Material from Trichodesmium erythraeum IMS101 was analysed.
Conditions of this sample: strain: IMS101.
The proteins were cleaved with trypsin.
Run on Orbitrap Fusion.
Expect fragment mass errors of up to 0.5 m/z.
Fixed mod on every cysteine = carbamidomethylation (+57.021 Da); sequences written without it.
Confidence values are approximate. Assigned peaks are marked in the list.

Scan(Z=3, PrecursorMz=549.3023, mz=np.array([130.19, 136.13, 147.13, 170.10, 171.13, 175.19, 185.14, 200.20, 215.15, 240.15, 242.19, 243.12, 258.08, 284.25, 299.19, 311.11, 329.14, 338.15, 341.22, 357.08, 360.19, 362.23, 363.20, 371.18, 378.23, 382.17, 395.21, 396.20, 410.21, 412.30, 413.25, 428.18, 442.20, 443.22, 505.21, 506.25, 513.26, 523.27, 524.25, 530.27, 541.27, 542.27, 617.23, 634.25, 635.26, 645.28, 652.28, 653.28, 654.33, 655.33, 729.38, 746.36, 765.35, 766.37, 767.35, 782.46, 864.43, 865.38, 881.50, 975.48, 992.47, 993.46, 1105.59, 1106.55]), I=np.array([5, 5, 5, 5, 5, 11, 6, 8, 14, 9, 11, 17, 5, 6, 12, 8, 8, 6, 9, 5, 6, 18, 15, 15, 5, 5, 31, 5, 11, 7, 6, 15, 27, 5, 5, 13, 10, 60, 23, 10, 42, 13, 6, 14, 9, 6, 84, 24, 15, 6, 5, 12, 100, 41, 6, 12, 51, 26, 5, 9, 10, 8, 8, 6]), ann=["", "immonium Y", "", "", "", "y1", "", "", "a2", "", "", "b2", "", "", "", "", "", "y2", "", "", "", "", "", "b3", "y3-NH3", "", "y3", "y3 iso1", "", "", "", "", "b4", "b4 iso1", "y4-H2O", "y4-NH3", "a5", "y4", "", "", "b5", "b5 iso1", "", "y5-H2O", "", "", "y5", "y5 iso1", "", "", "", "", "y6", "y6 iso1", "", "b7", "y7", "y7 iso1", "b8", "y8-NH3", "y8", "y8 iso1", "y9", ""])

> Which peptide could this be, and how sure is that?
IEQAVLQVLEQGYR (firm, 99%)

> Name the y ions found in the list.
y1, y2, y3, y4, y5, y6, y7, y8 and y9.

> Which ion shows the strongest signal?
The peak at m/z 765.35 belongs to y6, i.e. the last 6 residues (LEQGYR), charge 1+.